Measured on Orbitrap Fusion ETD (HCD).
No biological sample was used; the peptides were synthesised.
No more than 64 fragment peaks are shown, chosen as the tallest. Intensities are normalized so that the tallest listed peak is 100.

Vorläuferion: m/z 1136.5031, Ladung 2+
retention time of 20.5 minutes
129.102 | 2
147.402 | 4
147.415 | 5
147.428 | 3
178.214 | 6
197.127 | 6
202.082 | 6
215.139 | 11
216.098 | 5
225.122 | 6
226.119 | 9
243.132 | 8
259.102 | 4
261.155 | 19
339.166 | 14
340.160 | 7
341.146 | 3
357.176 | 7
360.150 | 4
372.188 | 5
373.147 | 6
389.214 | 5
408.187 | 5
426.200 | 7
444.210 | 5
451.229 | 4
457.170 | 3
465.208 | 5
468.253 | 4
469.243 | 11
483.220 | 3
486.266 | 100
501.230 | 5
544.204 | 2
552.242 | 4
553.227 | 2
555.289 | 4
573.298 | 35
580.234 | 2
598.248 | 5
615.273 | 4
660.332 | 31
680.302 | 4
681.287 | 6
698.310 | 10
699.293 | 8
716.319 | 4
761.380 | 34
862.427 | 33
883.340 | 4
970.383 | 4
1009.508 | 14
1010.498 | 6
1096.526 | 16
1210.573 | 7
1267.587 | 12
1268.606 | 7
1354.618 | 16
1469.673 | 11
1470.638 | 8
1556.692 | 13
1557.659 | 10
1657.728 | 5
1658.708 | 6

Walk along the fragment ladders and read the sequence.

The precursor is at m/z 1136.5031, its charge is 2+, and its neutral mass is 2270.992 Da.

Beginning at water plus a proton (19.018), read the y ions from the C-terminus:
y2 261.155: +242.137 = a gap that may be E + L/I, or K + N (this step gives no order)
y3 389.214: +128.059 = Q
y4 486.266: +97.052 = P
y5 573.298: +87.032 = S
y6 660.332: +87.034 = S
y7 761.380: +101.048 = T
y8 862.427: +101.047 = T
y10 1096.526: +234.099 = a gap that may be A + Y, or F + S, or H + P (this step gives no order)
y11 1210.573: +114.047 = N
y12 1267.587: +57.014 = G
y13 1354.618: +87.031 = S
y15 1556.692: +202.074 = a gap that may be A + M, or D + S (this step gives no order)
y16 1657.728: +101.036 = T
Going from the last y ion to the whole peptide (MH+): 614.27 = a gap, left open

Series: b; read from: N-terminus; start: a proton (1.007):
b2 243.132: +242.125 = a gap that may be E + L/I, or K + N (this step gives no order)
b3 357.176: +114.044 = N
b4 444.210: +87.034 = S
b5 501.230: +57.020 = G
b6 615.273: +114.043 = N
b7 716.319: +101.046 = T

From these steps alone: [gap 242.125]NSGNT[gap 202.074]SGN[gap 234.099]TTSSPQ[gap 242.137].

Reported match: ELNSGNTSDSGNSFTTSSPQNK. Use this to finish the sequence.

242.125 = EL (calculated 242.127)
202.074 = SD (calculated 202.059)
234.099 = SF (calculated 234.100)
242.137 = NK (calculated 242.138)
Whole peptide: calculated 2270.989 Da, measured 2270.992.

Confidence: very strong
Peaks accounted for: y4 (486.266) | y5 (573.298) | y7 (761.380) | y8 (862.427) | y6 (660.332) | y2 (261.155) | y10 (1096.526) | y13 (1354.618) | b3-18 (339.166) | y15 (1556.692) | y12 (1267.587) | a2 (215.139) | y4-17 (469.243) | b7-18 (698.310) | int(PQ) (226.119) | b2 (243.132) | b7-17 (699.293) | int(PQN) (340.160) | y12 iso1 (1268.606) | b4-18 (426.200) | b3 (357.176) | y11 (1210.573) | y16 iso1 (1658.708) | int(NSGN) (373.147) | b2-18 (225.122) | int(NS) (202.082) | y16 (1657.728) | y3 (389.214) | b5 (501.230) | y3-17 (372.188) | b4 (444.210) | b6-17 (598.248) | int(NT) (216.098) | y4-18 (468.253) | int(NSG) (259.102) | int(SGNT) (360.150) | b7 (716.319) | y5-18 (555.289) | b6 (615.273) | b5-18 (483.220) | y1-18 (129.102)